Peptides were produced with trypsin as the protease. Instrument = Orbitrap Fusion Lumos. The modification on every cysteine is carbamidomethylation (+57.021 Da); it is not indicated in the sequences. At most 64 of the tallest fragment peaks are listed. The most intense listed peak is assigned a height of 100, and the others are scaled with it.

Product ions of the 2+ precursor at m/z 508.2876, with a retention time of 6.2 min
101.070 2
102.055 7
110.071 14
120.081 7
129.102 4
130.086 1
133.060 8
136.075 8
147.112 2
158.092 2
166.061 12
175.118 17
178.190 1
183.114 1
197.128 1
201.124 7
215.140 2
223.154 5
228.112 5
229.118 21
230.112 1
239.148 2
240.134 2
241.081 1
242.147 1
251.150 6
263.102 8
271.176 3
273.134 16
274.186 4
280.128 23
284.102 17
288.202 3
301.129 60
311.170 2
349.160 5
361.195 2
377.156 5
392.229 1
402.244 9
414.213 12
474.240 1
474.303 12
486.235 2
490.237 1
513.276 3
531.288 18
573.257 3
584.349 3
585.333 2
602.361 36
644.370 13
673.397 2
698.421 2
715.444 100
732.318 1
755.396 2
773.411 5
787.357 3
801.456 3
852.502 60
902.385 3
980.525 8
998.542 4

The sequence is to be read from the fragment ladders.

Precursor at m/z 508.2876 and 2+, hence neutral mass 1014.561 Da.

Start at 19.018 (water plus a proton) and follow the y series from the C-terminus:
y1 175.118: +156.100 = R
y2 288.202: +113.084 = L/I
y4 474.303: +186.101 = a gap consistent with S + V
y5 602.361: +128.058 = Q
y6 715.444: +113.083 = L/I
y7 852.502: +137.058 = H
Step from the final y ion to the whole peptide (MH+): 163.07 = Y

b series from the N-terminal end, starting value H+ (1.007):
b2 301.129: +300.122 = a gap consistent with H + Y, or N + W
b3 414.213: +113.084 = L/I

Sequence with mass gaps: YHLQ[186.101]LR. Each L may be isoleucine.

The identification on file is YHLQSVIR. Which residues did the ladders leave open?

186.101 = SV (calculated 186.100)
Calculated mass 1014.561 Da; observed 1014.561 Da.

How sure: firm, 99%
Annotated peaks:
- 175.118: y1
- 288.202: y2
- 474.303: y4
- 602.361: y5
- 715.444: y6
- 852.502: y7
- 301.129: b2
- 414.213: b3
- 158.092: y1-NH3
- 271.176: y2-NH3
- 584.349: y5-H2O
- 585.333: y5-NH3
- 698.421: y6-NH3
- 273.134: a2
- 223.154: HL-CO internal
- 242.147: LQ internal
- 251.150: HL internal
- 101.070: Imm-Q
- 110.071: Imm-H
- 136.075: Imm-Y